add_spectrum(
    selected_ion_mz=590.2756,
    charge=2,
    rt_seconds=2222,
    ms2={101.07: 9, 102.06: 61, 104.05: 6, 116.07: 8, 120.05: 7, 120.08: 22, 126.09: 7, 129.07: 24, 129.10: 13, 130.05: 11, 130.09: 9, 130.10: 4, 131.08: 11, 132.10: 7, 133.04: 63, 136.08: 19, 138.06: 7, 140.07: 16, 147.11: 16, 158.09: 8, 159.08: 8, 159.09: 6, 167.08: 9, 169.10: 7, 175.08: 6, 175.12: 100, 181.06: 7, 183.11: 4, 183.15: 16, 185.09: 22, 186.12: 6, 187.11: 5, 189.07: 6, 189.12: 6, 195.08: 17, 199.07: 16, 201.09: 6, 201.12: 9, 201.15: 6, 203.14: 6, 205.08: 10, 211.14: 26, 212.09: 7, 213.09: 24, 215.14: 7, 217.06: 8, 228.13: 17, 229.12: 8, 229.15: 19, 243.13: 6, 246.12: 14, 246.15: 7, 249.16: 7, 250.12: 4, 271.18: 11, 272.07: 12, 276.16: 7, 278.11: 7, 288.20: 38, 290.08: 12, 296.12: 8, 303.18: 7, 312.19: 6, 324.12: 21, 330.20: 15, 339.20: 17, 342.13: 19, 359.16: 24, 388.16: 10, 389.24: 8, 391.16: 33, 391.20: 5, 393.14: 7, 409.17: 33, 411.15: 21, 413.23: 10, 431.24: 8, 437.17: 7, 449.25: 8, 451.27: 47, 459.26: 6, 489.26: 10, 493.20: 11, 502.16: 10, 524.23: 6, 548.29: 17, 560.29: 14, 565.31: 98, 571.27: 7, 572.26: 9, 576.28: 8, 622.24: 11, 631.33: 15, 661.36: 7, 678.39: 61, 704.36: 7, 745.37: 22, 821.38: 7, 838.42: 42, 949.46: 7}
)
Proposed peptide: (pyro)-QTEC(cam)LNYIR (99%)
Molecular formula: C50H78N14O17S | Monoisotopic mass: 1178.5390 Da | Error: -2.0 ppm | Backbone bonds with an ion: 7 of 8 | Source protein: Semaphorin-4D (SEMA4D, Q92854) | Location: 105-113 | Taxon: Homo sapiens
Peak identities:
y1 175.12
y2 288.20
y3 451.27
y4 565.31
y5 678.39
y6 838.42
b2 213.09
b3 342.13
b4 502.16
y1-NH3 158.09
y2-NH3 271.18
y4-NH3 548.29
y5-NH3 661.36
y7-H2O 949.46
b2-H2O 195.08
b3-H2O 324.12
a2 185.09
internal C(cam)LN 388.16
internal LNY 391.20
imm. Q 101.07
imm. E 102.06
imm. C(cam) 133.04
imm. Y 136.08

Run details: Species of origin: Homo sapiens. Conditions of this sample: run type: fraction series; material: post-mortem brain tissue; clinical group: dementia; fraction: ERLIC fraction 07. The peptides result from digestion with trypsin. The experiment used HCD for fragmentation.